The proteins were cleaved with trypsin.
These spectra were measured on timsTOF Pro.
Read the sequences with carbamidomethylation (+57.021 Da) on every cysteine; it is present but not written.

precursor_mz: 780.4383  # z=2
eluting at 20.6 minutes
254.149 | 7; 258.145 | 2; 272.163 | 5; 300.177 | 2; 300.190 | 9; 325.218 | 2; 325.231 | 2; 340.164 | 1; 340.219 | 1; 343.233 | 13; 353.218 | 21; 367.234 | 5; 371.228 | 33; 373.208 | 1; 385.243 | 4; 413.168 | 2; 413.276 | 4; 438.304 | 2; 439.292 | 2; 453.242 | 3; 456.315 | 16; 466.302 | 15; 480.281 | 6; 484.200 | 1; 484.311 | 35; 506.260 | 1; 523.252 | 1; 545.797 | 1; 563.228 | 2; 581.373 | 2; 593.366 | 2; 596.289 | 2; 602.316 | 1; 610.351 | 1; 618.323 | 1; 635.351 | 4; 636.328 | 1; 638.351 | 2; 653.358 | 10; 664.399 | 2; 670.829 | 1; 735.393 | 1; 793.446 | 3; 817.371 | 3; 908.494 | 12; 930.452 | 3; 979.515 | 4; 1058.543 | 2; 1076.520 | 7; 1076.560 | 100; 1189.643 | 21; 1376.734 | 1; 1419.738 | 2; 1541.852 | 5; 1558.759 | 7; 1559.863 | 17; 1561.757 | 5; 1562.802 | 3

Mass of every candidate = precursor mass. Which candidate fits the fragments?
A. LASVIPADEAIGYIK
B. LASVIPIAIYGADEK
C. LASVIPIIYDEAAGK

Chosen: A (LASVIPADEAIGYIK).

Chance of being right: 99%
Assigned peaks: 480.28 = y4, 593.37 = y5 +I, 664.40 = y6 +A, 793.45 = y7 +E, 979.52 = y9 +AD, 1076.56 = y10 +P, 1189.64 = y11 +I, 272.16 = b3 +LAS, 371.23 = b4 +V, 484.31 = b5 +I, 581.37 = b6 +P, 1058.54 = y10-H2O, 254.15 = b3-H2O, 353.22 = b4-H2O, 466.30 = b5-H2O, 343.23 = a4, 456.32 = a5, 1559.86 = parent, 258.15 = ASV internal, 300.19 = SVI internal, 413.17 = PADE internal, 484.20 = PADEA internal